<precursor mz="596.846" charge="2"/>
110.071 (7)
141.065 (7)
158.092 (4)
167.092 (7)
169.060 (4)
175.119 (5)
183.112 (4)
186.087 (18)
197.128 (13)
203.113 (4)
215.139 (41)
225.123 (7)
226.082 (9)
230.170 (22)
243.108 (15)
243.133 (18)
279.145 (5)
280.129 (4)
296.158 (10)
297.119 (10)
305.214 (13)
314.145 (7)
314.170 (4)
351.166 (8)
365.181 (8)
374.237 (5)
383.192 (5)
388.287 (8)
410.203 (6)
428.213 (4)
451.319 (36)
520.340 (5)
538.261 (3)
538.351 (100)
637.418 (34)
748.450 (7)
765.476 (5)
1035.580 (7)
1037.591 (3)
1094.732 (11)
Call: ELANQVSK[+304.2071]
ID confidence: 99%
Competing matches: none found
Share of listed intensity explained: 70%; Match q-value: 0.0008
Peak assignments: 451.319 -> y1; 538.351 -> y2; 637.418 -> y3; 765.476 -> y4; 243.133 -> b2; 314.170 -> b3; 428.213 -> b4; 520.340 -> y2-H2O; 748.450 -> y4-NH3; 374.237 -> y4-H2O++; 225.123 -> b2-H2O; 296.158 -> b3-H2O; 410.203 -> b4-H2O; 538.261 -> b5-H2O; 215.139 -> a2; 158.092 -> internal-AN-CO; 186.087 -> internal-AN; 243.108 -> internal-NQ; 314.145 -> internal-ANQ; 305.214 -> whole tag

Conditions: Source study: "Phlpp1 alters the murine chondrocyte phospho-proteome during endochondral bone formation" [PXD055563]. Organism(s): Mus musculus. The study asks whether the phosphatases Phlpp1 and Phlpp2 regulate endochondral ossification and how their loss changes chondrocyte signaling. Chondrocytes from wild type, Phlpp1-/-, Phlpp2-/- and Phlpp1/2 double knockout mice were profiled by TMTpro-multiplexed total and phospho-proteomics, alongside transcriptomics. Recorded for this sample: material: chondrocytes; extract: total protein (unenriched); fraction: 03. Protease used: trypsin. For these measurements the instrument was Orbitrap Fusion Lumos.